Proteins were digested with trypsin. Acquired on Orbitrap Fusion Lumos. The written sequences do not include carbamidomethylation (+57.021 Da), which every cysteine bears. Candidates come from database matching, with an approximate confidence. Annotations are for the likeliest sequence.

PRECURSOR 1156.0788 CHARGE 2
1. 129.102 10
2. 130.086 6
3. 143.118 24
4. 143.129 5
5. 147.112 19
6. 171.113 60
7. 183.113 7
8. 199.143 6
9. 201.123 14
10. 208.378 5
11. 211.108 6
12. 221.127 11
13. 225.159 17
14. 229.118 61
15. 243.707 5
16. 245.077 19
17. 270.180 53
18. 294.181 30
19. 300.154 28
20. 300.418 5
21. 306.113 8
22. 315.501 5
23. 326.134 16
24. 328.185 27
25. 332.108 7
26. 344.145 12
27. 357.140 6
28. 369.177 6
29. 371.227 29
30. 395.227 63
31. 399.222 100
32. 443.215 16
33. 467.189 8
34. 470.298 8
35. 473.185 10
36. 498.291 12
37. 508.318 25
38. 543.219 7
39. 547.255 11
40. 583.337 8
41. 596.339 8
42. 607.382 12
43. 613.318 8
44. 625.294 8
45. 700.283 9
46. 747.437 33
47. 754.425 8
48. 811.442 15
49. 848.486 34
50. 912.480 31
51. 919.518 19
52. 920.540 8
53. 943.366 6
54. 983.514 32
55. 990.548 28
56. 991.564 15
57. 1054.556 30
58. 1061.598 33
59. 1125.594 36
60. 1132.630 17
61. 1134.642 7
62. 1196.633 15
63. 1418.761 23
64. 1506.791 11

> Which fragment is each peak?
y1-H2O at 129.102, y1-NH3 at 130.086, a2 at 143.118, y1 at 147.112, b2 at 171.113, int(VV) at 199.143, int(VE-CO) at 201.123, int(VE-H2O) at 211.108, int(VE) at 229.118, int(DE) at 245.077, b3 at 270.180, y2 at 294.181, int(TGM[+15.9949]) at 306.113, int(EVD-H2O) at 326.134, int(VVE) at 328.185, int(DES) at 332.108, int(EVD) at 344.145, a4 at 371.227, y3 at 395.227, b4 at 399.222, int(VEVD) at 443.215, a5 at 470.298, int(EVDE) at 473.185, b5 at 498.291, y5 at 607.382, b6 at 613.318, y7-CH4SO at 747.437, y7 at 811.442, y8-CH4SO at 848.486, y8 at 912.480, y9-CH4SO at 919.518, y9 at 983.514, y10 at 1054.556, y11-CH4SO at 1061.598, y11 at 1125.594, y12-CH4SO at 1132.630, y12 at 1196.633, y15-CH4SO at 1418.761

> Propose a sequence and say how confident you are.
AVVEVDESGTQAAAATGM[+15.9949]VITFK
Assignment confidence: 99%

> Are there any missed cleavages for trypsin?
It has none.

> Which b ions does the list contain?
b2, b3, b4, b5 and b6.